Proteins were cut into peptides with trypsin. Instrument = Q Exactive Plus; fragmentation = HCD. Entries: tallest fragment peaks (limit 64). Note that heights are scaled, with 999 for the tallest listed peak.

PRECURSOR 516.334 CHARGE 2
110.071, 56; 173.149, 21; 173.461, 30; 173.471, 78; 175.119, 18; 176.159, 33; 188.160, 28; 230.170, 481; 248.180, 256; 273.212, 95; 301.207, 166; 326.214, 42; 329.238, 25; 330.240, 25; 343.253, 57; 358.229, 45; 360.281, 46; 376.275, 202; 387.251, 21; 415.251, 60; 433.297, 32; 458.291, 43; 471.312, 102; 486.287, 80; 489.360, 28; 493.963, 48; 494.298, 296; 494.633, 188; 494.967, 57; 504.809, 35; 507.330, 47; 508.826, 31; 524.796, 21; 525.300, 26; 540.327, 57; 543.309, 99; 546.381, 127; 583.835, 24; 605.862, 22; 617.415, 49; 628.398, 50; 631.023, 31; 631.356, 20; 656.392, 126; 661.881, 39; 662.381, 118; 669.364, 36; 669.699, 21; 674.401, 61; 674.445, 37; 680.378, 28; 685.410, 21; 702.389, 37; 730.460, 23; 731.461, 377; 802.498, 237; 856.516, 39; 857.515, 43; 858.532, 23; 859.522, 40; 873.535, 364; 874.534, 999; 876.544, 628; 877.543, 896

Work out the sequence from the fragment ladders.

The precursor, m/z 516.334 with charge state 2+, has neutral mass 1030.653 Da.

y ions in order from the C-terminus, measured from water plus a proton (19.018):
y1 376.275: +357.257 = K(+229.16)
y2 489.360: +113.085 = L/I
y3 546.381: +57.021 = G
y4 617.415: +71.034 = A
y5 674.445: +57.030 = G
y6 731.461: +57.016 = G
What remains between the final y ion and the whole peptide (MH+)? 300.20 = A with the terminal +229.16

The b-ion series, read from the N-terminus, with a start of 1.007 (one proton):
b1 301.207: +300.200 = A with the terminal +229.16
b2 358.229: +57.022 = G
b3 415.251: +57.022 = G
b4 486.287: +71.036 = A
b5 543.309: +57.022 = G
b6 656.392: +113.083 = L/I
End of the b ladder to MH+ - H2O: 357.26 = K(+229.16)

The peptide comes out as [TMT6plex]-AGGAGLK[TMT6plex], calculated mass 1030.654 Da. Note that the steps do not separate L from I.

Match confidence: 0.99
Peak identities: y(1)+ at 376.275, y(2)+ at 489.360, y(3)+ at 546.381, y(4)+ at 617.415, y(5)+ at 674.445, y(6)+ at 731.461, b(1)+ at 301.207, b(2)+ at 358.229, b(3)+ at 415.251, b(4)+ at 486.287, b(5)+ at 543.309, b(6)+ at 656.392, b(5)-H2O+ at 525.300, a(1)+ at 273.212, a(3)+ at 387.251, a(4)+ at 458.291, a(6)+ at 628.398, parent-H2O++ at 507.330, intact tag at 230.170